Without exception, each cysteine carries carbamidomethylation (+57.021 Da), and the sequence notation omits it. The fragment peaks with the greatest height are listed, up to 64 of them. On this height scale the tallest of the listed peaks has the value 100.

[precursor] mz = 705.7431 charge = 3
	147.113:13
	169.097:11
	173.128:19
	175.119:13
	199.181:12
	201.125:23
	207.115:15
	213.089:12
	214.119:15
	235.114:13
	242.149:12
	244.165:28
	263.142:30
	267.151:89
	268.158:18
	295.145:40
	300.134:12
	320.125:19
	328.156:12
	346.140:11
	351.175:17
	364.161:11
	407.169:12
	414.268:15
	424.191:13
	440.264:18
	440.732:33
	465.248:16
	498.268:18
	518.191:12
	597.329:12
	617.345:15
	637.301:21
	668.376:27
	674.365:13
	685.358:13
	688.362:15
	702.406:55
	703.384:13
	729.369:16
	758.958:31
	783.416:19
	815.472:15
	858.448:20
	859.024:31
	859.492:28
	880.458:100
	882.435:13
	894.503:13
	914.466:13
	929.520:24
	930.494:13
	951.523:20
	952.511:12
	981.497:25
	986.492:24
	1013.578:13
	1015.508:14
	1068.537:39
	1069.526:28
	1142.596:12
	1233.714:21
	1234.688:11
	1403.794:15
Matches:
#1 VNNASLIGLGYTQTLR[Methyl]PGVK 0.15
#2 VNNASLIGLGYTQTLRPGVK[Methyl] 0.10
#3 none of these 0.75
The doubt is over which residue is modified.
Annotation under the best match:
y13++	702.406
y14++	758.958
y11	1233.714
y13	1403.794
b2	214.119
y15++	815.472
y11++	617.345
y1	147.113
b3	328.156

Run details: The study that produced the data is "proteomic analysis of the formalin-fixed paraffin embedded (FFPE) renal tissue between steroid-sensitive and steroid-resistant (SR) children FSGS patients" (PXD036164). The origin of the sample is Homo sapiens. Experimental condition: material: kidney biopsy, formalin-fixed paraffin-embedded; clinical group: focal segmental glomerulosclerosis (children). Peptides were produced with trypsin as the protease. Spectra from Q Exactive HF, fragmentation method HCD.